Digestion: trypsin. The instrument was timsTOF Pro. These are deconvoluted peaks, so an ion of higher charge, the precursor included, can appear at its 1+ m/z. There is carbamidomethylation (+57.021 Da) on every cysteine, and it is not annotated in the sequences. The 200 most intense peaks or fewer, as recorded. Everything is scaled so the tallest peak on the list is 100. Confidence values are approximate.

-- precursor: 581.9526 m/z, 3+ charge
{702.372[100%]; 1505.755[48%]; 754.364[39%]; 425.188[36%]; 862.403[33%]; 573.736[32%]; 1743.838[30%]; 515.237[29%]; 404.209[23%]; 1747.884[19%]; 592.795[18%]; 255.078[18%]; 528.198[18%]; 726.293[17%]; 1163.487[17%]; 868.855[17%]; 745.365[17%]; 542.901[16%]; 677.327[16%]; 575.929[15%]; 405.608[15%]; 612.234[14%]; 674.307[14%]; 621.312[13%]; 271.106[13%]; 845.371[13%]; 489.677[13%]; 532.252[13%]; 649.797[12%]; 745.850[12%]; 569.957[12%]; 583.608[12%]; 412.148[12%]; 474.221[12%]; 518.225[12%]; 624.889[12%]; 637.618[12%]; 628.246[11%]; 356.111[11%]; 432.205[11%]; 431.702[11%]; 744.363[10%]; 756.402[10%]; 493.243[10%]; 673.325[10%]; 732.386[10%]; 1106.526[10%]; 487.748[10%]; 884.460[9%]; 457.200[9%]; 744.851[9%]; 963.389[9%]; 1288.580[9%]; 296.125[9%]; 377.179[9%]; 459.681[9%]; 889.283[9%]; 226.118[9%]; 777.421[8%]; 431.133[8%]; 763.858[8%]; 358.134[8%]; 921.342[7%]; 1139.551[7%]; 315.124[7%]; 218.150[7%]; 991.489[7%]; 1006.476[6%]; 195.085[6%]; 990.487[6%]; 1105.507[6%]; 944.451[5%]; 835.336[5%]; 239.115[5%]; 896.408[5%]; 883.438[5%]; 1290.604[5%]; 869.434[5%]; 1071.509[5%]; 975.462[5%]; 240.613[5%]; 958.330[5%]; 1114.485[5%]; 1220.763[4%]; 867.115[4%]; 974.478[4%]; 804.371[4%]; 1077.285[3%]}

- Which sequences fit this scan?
  THWTLDKCGIQADAK
Confidence in the match: 0.99
Other contenders: none in contention

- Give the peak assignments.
  y2: 218.150
b2: 239.115
y4: 404.209
b3: 425.188
y8++: 431.702
y8++ M+1: 432.205
y5-NH3: 515.237
b5-H2O: 621.312
y7: 702.372
y13-H2O++: 744.363
y13-NH3++: 744.851
b6: 754.364
b13++: 763.858
y8-NH3: 845.371
y8: 862.403
y9: 990.487
y9 M+1: 991.489
y10: 1105.507
y13: 1505.755
parent: 1743.838